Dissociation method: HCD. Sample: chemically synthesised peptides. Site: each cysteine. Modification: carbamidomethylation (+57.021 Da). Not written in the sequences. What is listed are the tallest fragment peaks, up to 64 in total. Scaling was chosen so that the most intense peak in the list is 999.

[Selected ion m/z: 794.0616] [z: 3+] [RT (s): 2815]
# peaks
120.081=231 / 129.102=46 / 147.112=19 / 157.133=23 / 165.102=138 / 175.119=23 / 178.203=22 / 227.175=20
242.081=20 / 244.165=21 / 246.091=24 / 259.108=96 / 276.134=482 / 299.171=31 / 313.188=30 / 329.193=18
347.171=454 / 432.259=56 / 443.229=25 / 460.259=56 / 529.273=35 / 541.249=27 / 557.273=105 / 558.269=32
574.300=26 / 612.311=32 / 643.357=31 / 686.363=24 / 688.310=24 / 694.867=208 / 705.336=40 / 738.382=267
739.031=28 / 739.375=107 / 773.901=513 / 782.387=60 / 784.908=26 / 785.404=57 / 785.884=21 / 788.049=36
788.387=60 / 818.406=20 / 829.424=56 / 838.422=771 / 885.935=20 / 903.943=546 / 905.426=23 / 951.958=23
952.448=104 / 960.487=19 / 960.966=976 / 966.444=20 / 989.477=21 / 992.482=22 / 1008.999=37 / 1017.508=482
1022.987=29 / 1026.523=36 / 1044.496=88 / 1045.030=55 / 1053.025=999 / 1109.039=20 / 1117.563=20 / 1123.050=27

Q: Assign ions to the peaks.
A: 175.12 y1 | 329.19 y3 | 165.10 y3++ | 643.36 y6 | 694.87 y13++ | 738.38 y14++ | 773.90 y15++ | 838.42 y16++ | 903.94 y17++ | 960.97 y18++ | 1017.51 y19++ | 1053.03 y20++ | 276.13 b2 | 347.17 b3 | 460.26 b4 | 574.30 b5 | 705.34 b6 | 905.43 b8 | 989.48 y9-NH3 | 829.42 y16-H2O++ | 951.96 y18-H2O++ | 952.45 y18-NH3++ | 1009.00 y19-NH3++ | 259.11 b2-NH3 | 443.23 b4-NH3 | 557.27 b5-NH3 | 688.31 b6-NH3 | 432.26 a4 | 788.39 precursor-NH3+++ | 246.09 int(NM) | 299.17 int(ALN) | 313.19 int(QAL) | 120.08 Imm-F

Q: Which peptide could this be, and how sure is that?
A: FQALNMEASPTALFSEARSPGR
Confidence: very strong, 99%
Lower-ranked matches: none in contention

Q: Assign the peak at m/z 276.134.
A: The peak at m/z 276.134 comes from b2, that is, the first 2 residues (FQ), charge 1+.

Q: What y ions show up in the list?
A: y1, y3, y6, y13, y14, y15, y16, y17, y18, y19 and y20.

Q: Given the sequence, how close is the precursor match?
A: The calculated m/z equals 794.0620; accordingly, the error equals -0.5 ppm.